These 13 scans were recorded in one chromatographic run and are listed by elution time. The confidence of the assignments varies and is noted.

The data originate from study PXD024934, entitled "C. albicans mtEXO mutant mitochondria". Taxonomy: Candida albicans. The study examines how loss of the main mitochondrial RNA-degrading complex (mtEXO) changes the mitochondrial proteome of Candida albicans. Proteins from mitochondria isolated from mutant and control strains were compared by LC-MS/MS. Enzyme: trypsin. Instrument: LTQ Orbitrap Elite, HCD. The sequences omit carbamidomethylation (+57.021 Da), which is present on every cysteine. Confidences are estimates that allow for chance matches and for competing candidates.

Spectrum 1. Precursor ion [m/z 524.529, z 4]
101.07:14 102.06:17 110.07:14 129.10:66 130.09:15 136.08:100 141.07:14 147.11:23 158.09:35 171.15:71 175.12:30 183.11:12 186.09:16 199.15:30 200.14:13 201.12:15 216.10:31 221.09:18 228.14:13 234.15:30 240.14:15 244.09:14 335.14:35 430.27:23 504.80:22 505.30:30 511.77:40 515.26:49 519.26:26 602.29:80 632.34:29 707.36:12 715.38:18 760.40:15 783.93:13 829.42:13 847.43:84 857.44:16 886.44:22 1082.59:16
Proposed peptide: NANEVEVQKPKPDSQPVSK selected as M+1 (90%)
Monoisotopic mass: 2093.0753 Da
Precursor neutral mass: 2094.087 Da (M+1 peak)
Peaks accounted for: 101.07 (imm. Q); 102.06 (imm. E); 129.10 (y1-H2O); 130.09 (y1-NH3); 147.11 (y1); 158.09 (a2); 186.09 (b2); 234.15 (y2); 430.27 (y4); 783.93 (y14 2+); 857.44 (y8); 1082.59 (y10)

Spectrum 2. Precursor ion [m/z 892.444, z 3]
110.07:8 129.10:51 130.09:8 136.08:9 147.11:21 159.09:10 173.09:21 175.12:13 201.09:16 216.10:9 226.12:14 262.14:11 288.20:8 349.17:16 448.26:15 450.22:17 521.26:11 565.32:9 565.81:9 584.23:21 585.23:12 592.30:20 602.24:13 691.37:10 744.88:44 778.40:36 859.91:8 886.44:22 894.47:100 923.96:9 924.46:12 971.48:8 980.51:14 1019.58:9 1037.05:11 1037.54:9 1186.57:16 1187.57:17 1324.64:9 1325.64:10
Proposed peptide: EATDNAILKDDPEDQKLSVAATSDK selected as M+1 (99%)
Monoisotopic mass: 2673.2981 Da
Precursor neutral mass: 2674.310 Da (M+1 peak)
Peaks accounted for: 129.10 (y1-H2O); 130.09 (y1-NH3); 147.11 (y1); 173.09 (a2); 201.09 (b2); 262.14 (y2); 349.17 (y3); 450.22 (y4); 521.26 (y5); 565.32 (y11-H2O 2+); 565.81 (y11-NH3 2+); 584.23 (b6-H2O); 585.23 (b6-NH3); 592.30 (y6); 602.24 (b6); 691.37 (y7); 744.88 (y14 2+); 778.40 (y8); 859.91 (y16 2+); 886.44 (prec-NH3 3+); 923.96 (y17 2+); 924.46 (y17 2+ iso1); 980.51 (y18 2+); 1019.58 (y10); 1037.05 (y19 2+); 1186.57 (b11); 1187.57 (b11 iso1)

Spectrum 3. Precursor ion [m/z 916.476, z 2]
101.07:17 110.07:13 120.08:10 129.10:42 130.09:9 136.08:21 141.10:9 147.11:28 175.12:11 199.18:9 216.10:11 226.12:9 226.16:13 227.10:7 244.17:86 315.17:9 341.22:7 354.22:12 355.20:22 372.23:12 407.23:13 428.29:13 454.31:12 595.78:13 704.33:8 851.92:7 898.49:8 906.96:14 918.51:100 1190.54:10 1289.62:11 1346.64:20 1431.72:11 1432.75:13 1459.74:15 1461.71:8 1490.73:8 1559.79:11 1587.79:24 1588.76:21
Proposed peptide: VNDRDELYNAVGIQPK selected as M+1 (90%)
Monoisotopic mass: 1829.9272 Da
Precursor neutral mass: 1830.937 Da (M+1 peak)
Peaks accounted for: 101.07 (imm. Q); 129.10 (y1-H2O); 130.09 (y1-NH3); 136.08 (imm. Y); 147.11 (y1); 226.12 (internal QP); 226.16 (y2-H2O); 244.17 (y2); 341.22 (internal AVGI); 354.22 (y3-H2O); 355.20 (y3-NH3); 372.23 (y3); 595.78 (b10 2+); 906.96 (prec-H2O 2+); 1190.54 (b10); 1289.62 (b11); 1346.64 (b12); 1559.79 (a14); 1587.79 (b14)

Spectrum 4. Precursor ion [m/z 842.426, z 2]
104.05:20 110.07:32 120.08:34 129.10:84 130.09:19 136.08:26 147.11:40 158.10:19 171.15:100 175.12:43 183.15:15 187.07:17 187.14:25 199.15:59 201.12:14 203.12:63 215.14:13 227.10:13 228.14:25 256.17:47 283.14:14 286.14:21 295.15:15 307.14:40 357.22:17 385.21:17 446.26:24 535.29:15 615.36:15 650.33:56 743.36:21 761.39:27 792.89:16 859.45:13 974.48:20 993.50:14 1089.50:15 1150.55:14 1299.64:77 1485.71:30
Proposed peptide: VVGEPIDDRGPIECK (99%)
Monoisotopic mass: 1682.8298 Da
Precursor neutral mass: 1682.837 Da
Cleavage: one end was not made by the enzyme
Peaks accounted for: 129.10 (y1-H2O); 130.09 (y1-NH3); 147.11 (y1); 171.15 (a2); 187.07 (internal GE); 199.15 (b2); 227.10 (internal EP); 256.17 (b3); 286.14 (internal VGE); 307.14 (y2); 357.22 (a4); 385.21 (b4); 650.33 (y11 2+); 743.36 (y13 2+); 792.89 (y14 2+); 859.45 (y7); 974.48 (y8); 1089.50 (y9); 1299.64 (y11); 1485.71 (y13)

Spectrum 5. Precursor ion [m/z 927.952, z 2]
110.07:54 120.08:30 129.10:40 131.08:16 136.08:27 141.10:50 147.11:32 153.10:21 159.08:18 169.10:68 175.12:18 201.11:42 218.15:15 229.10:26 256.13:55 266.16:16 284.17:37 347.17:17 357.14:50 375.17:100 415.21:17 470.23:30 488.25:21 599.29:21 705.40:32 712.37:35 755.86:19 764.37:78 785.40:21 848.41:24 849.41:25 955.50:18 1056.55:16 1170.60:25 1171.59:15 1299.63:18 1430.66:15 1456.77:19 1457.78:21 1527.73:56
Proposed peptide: SAPAPMENTGIEQLMHK selected as M+1 (99%)
Monoisotopic mass: 1852.8812 Da
Precursor neutral mass: 1853.889 Da (M+1 peak)
Peaks accounted for: 110.07 (imm. H); 129.10 (y1-H2O); 131.08 (a2); 141.10 (internal AP-CO); 147.11 (y1); 159.08 (b2); 169.10 (internal AP); 201.11 (internal PM-CO); 229.10 (internal PM); 256.13 (b3); 266.16 (y2-H2O); 284.17 (y2); 415.21 (y3); 755.86 (y13-NH3 2+); 764.37 (y13 2+); 785.40 (y6); 848.41 (y15 2+); 955.50 (y8); 1056.55 (y9); 1170.60 (y10); 1299.63 (y11); 1430.66 (y12); 1527.73 (y13)

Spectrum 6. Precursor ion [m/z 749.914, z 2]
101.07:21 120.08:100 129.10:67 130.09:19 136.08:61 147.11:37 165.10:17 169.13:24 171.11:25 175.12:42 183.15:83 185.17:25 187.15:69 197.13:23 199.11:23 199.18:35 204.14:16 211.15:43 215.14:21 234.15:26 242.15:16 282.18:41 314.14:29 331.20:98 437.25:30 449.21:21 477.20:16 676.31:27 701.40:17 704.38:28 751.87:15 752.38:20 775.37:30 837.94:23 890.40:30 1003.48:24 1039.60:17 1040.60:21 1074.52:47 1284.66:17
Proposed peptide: VLPIALDVGTNNDR selected as M+2 (99%)
Monoisotopic mass: 1495.7995 Da
Precursor neutral mass: 1497.813 Da (M+2 peak)
Peaks accounted for: 175.12 (y1); 185.17 (a2); 676.31 (y6); 775.37 (y7); 890.40 (y8); 1003.48 (y9); 1074.52 (y10); 1284.66 (y12)

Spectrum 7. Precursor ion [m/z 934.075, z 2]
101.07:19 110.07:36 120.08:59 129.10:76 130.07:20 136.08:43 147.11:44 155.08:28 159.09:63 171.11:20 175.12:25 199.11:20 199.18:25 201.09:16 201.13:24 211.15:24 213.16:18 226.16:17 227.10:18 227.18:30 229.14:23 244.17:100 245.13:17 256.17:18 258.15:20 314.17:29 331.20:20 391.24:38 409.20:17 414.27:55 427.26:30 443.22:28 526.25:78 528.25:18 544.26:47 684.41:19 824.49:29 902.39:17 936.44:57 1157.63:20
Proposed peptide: unknown
Precursor neutral mass: 1866.135 Da

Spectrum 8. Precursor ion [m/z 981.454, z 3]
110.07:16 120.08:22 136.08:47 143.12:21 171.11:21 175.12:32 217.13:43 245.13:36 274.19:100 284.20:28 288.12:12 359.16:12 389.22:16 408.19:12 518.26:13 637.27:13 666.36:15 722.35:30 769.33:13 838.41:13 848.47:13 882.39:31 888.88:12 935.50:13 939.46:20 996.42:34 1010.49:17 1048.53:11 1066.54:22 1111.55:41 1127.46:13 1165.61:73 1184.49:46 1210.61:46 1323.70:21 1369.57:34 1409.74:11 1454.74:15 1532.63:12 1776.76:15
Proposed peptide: GIILGDAAHSMVPFYGQGMNCGFEDVR selected as M+1 (99%)
Monoisotopic mass: 2940.3357 Da
Precursor neutral mass: 2941.340 Da (M+1 peak)
Peaks accounted for: 110.07 (imm. H); 120.08 (imm. F); 136.08 (imm. Y); 143.12 (a2); 171.11 (b2); 175.12 (y1); 217.13 (internal PF-CO); 245.13 (internal PF); 274.19 (y2); 284.20 (b3); 389.22 (y3); 408.19 (internal PFY); 518.26 (y4); 722.35 (y6); 848.47 (b9); 882.39 (y7); 888.88 (y15 2+); 935.50 (b10); 996.42 (y8); 1048.53 (b11-H2O); 1066.54 (b11); 1127.46 (y9); 1165.61 (b12); 1184.49 (y10); 1369.57 (y12); 1409.74 (b14); 1532.63 (y13); 1776.76 (y15)

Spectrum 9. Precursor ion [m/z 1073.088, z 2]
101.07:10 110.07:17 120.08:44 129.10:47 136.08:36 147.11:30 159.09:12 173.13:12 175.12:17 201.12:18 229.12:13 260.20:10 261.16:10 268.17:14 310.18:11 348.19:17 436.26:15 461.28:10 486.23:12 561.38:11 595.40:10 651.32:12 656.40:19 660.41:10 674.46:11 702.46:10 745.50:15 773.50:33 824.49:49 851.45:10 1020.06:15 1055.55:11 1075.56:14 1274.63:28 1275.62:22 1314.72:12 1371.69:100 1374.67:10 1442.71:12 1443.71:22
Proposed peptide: KLSIFIAPPPNDFLDESLK selected as M+1 (90%)
Monoisotopic mass: 2143.1565 Da
Precursor neutral mass: 2144.161 Da (M+1 peak)
Peaks accounted for: 120.08 (imm. F); 129.10 (y1-H2O); 147.11 (y1); 260.20 (y2); 348.19 (internal SIF); 461.28 (internal LSIF); 674.46 (a6); 702.46 (b6); 745.50 (a7); 773.50 (b7); 851.45 (y7); 1274.63 (y11); 1371.69 (y12); 1442.71 (y13); 1443.71 (y13 iso1)

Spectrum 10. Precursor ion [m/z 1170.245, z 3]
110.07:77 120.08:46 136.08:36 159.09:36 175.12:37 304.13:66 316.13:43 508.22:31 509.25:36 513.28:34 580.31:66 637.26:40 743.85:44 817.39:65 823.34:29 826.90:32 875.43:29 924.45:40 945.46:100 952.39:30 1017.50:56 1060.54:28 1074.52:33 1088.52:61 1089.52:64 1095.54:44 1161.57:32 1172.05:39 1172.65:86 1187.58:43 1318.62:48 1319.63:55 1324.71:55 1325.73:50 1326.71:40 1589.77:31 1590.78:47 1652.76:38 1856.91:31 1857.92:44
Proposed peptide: RLQDYGFHAPTMSFPVAGTLMIEPTESENLR selected as M+1 (90%)
Monoisotopic mass: 3506.6963 Da
Precursor neutral mass: 3507.713 Da (M+1 peak)
Peaks accounted for: 110.07 (imm. H); 120.08 (imm. F); 136.08 (imm. Y); 175.12 (y1); 509.25 (b8 2+); 513.28 (b4); 743.85 (b13-H2O 2+); 817.39 (b14-H2O 2+); 924.45 (b16 2+); 945.46 (y8); 1017.50 (b8); 1074.52 (y9); 1088.52 (b9); 1089.52 (b9 iso1); 1095.54 (b20 2+); 1187.58 (y10); 1318.62 (y11); 1319.63 (y11 iso1); 1589.77 (y14); 1590.78 (y14 iso1); 1856.91 (y17); 1857.92 (y17 iso1)

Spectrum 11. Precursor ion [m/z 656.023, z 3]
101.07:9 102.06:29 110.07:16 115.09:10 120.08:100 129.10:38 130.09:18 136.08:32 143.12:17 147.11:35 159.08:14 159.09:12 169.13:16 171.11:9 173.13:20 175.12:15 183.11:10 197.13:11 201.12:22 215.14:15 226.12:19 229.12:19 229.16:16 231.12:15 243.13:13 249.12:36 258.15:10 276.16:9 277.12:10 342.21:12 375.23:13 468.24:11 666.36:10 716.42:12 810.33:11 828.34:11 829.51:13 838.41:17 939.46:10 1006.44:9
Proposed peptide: EFLDATEPVLLEVIVEK plus a sodium ion in place of a proton (+21.982 Da), site not determined (40%); something else (60%)
Precursor neutral mass: 1965.047 Da
Peaks accounted for: 102.06 (a1); 120.08 (imm. F); 129.10 (y1-H2O); 130.09 (y1-NH3); 147.11 (y1); 169.13 (internal PV-CO); 197.13 (internal PV); 201.12 (internal EV-CO); 215.14 (internal LE-CO); 229.12 (internal EV); 243.13 (internal LE); 249.12 (a2); 258.15 (y2-H2O); 276.16 (y2); 277.12 (b2); 342.21 (internal LEV); 375.23 (y3); 716.42 (y6); 810.33 (b7-H2O); 828.34 (b7); 829.51 (y7)

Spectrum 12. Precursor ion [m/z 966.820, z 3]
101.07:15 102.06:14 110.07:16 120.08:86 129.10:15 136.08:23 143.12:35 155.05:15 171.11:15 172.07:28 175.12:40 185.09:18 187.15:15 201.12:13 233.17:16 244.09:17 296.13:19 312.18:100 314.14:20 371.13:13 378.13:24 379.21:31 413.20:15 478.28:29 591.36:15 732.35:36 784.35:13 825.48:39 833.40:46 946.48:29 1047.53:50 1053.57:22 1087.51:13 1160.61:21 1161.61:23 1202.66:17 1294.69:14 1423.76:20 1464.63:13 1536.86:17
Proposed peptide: GNESMIIDEMQLLEQLNNPHIVGFR selected as M+1 (90%)
Monoisotopic mass: 2896.4211 Da
Precursor neutral mass: 2897.438 Da (M+1 peak)
Peaks accounted for: 101.07 (imm. Q); 102.06 (imm. E); 110.07 (imm. H); 120.08 (imm. F); 155.05 (b2-NH3); 172.07 (b2); 175.12 (y1); 244.09 (internal NE); 371.13 (b4-NH3); 379.21 (y3); 478.28 (y4); 591.36 (y5); 825.48 (y7); 1053.57 (y9); 1294.69 (y11); 1423.76 (y12); 1536.86 (y13)

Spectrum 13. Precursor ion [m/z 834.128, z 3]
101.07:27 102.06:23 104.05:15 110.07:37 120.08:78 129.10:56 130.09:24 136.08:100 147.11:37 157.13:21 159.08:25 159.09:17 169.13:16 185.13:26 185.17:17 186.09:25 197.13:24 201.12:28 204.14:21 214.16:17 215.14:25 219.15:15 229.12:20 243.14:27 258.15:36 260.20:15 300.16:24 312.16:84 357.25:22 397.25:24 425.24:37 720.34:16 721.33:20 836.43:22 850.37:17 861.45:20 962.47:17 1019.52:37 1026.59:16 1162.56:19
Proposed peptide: KVPQFDVLVIGGGAVGTGTAVDAATR selected as M+1 (60%); something else (40%)
Precursor neutral mass: 2499.362 Da (M+1 peak)
Peaks accounted for: 101.07 (imm. Q); 120.08 (imm. F); 861.45 (y9); 962.47 (y10); 1019.52 (y11); 1026.59 (b9)